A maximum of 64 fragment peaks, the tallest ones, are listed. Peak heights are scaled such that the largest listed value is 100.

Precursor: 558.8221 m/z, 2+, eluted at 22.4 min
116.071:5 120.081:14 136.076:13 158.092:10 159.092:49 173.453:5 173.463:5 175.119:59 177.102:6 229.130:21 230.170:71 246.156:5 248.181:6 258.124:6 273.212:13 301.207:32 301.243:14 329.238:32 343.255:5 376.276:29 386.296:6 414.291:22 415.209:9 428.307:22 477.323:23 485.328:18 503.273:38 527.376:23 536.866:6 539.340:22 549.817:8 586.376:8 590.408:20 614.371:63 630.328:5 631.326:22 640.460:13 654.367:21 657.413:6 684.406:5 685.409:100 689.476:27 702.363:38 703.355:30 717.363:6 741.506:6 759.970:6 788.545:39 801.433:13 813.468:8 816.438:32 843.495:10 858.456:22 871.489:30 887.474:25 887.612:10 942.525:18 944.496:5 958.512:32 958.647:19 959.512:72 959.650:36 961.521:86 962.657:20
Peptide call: [+229.1629]-AIAEAWAR (confidence 0.99)
Mods: a TMT 6/10/11-plex tag on the N-terminus | Calculated mass: 1115.6290 Da | Precursor mass error: +0.5 ppm | Bonds covered: 7 of 7 | Precursor neutral mass: 1115.630 Da | Termini: one end was not made by the enzyme
Interpreted peaks: 175.12: y1, 246.16: y2, 503.27: y4, 703.36: y6, 816.44: y7, 301.21: b1, 414.29: b2, 485.33: b3, 614.37: b4, 685.41: b5, 871.49: b6, 942.53: b7, 158.09: y1-NH3, 229.13: y2-NH3, 415.21: y3-NH3, 273.21: a1, 386.30: a2, 586.38: a4, 657.41: a5, 843.50: a6, 549.82: prec-H2O^2+, 159.09: Imm-W, 230.17: whole tag

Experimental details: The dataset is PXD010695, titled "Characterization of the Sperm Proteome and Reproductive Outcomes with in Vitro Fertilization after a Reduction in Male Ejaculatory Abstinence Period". The sample analysed here came from Homo sapiens. For digestion, trypsin was used. MS2 spectra: HCD, acquired on Orbitrap Fusion.